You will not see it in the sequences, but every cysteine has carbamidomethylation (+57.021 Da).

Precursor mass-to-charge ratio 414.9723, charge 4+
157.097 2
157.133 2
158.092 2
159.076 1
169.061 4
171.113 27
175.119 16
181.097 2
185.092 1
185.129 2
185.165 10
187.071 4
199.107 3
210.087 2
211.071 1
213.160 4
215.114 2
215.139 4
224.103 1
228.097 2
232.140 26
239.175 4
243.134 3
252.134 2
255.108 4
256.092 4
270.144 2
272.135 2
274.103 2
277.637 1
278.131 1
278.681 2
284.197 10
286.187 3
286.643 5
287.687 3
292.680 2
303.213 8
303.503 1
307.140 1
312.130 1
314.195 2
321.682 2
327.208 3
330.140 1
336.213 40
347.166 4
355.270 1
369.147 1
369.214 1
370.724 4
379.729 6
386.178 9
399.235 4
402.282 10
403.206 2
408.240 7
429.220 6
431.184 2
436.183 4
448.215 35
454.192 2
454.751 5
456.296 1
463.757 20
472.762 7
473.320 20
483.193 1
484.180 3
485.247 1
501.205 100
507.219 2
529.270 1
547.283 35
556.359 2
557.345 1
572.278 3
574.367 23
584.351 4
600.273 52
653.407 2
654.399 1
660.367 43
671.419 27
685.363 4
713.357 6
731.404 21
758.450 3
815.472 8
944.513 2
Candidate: DRGGDVIEGSPTAVKR [0.99]
PTMs: none; Calculated mass: 1655.8591 Da; Error: +0.6 ppm; Explained intensity: 64%; Bonds covered: 13 of 15; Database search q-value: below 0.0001; Source protein: Transporter, Tim44 family (SPO3886, Q5LLN6); Position in protein: 178-193; Precursor neutral mass: 1655.860 Da; Residues the ladder does not order: D1-R2
Peak identities:
157.097	int. SP-CO
158.092	y1-NH3
159.076	int. EG-CO
169.061	int. EG-H2O
175.119	y1
181.097	int. PT-H2O
185.092	int. SP
185.165	int. VI-CO
187.071	int. EG
199.107	int. PT
213.160	int. VI
215.139	int. IE-CO
243.134	int. IE
252.134	int. PTA-H2O
255.108	b2-NH3
256.092	int. EGS-H2O
270.144	int. PTA
272.135	b2
274.103	int. EGS
278.681	y5-H2O^2
286.187	y2-NH3
287.687	y5^2
303.213	y2
312.130	b3-NH3
327.208	y6-H2O^2
336.213	y6^2
369.147	b4-NH3
369.214	int. PTAV
370.724	y7-H2O^2
379.729	y7^2
386.178	b4
399.235	y8-H2O^2
402.282	y3
408.240	y8^2
456.296	y4-NH3
463.757	y9-H2O^2
472.762	y9^2
473.320	y4
483.193	b5-H2O
484.180	b5-NH3
501.205	b5
556.359	y5-H2O
557.345	y5-NH3
572.278	a6
574.367	y5
600.273	b6
653.407	y6-H2O
671.419	y6
685.363	a7
713.357	b7
758.450	y7
815.472	y8
944.513	y9
Likely interfering peptide: VALVTDGR/2 at m/z 415.74, with b2 171.113, y2 232.140, b3 284.197, y3 347.166, y4 448.215, y5 547.283, y6 660.367, y7 731.404

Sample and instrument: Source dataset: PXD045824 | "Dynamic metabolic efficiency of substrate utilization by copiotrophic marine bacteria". Organisms in this study: Alteromonas macleodii and Ruegeria pomeroyi DSS-3. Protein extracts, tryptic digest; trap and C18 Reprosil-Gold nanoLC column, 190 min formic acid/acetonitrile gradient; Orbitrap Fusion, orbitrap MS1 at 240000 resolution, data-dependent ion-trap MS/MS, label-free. Sample conditions: strain: DSS-3; material: cells; medium: glucose + acetate. Peptides were generated by digestion with trypsin. The peptides were measured on Orbitrap Fusion.